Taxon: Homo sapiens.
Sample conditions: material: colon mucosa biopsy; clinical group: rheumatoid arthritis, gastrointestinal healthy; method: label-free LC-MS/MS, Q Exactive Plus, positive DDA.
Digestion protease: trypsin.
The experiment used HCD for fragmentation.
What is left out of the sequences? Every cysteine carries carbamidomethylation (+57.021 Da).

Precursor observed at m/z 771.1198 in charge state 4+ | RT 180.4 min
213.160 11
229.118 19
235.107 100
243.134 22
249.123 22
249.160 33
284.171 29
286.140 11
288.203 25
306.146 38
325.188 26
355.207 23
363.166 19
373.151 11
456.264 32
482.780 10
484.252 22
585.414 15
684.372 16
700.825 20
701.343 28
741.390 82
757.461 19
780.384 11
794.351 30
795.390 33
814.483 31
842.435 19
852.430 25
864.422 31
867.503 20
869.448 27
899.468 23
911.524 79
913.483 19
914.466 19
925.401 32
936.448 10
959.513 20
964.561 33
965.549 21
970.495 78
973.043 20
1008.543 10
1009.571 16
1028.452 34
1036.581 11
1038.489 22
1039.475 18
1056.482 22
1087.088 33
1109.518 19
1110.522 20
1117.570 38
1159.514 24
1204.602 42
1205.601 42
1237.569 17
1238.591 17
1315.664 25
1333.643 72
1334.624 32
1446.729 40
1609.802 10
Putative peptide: AYAANSHQGQMLAQYIESFTQGSIEAHK at M+1, 0.90
Monoisotopic mass: 3079.4458 Da
Explained intensity: 46%
Source protein: Dipeptidyl peptidase 3 (DPP3, Q9NY33)
Species: Homo sapiens
Assigned peaks:
213.160 11 none
229.118 19 none
235.107 100 b2
243.134 22 int(IE)
249.123 22 int(FT)
249.160 33 none
284.171 29 y2
286.140 11 none
288.203 25 none
306.146 38 b3
325.188 26 none
355.207 23 y3
363.166 19 int(AQY)
373.151 11 none
456.264 32 none
482.780 10 none
484.252 22 y4
585.414 15 none
684.372 16 y6
700.825 20 none
701.343 28 none
741.390 82 y7
757.461 19 none
780.384 11 none
794.351 30 none
795.390 33 none
814.483 31 none
842.435 19 none
852.430 25 y8-NH3
864.422 31 none
867.503 20 none
869.448 27 y8
899.468 23 none
911.524 79 none
913.483 19 none
914.466 19 none
925.401 32 none
936.448 10 none
959.513 20 none
964.561 33 none
965.549 21 none
970.495 78 y9
973.043 20 none
1008.543 10 none
1009.571 16 none
1028.452 34 b10
1036.581 11 none
1038.489 22 none
1039.475 18 none
1056.482 22 none
1087.088 33 none
1109.518 19 none
1110.522 20 y20-H2O++
1117.570 38 y10
1159.514 24 b11
1204.602 42 y11
1205.601 42 y11 isotope
1237.569 17 none
1238.591 17 none
1315.664 25 none
1333.643 72 y12
1334.624 32 none
1446.729 40 y13
1609.802 10 y14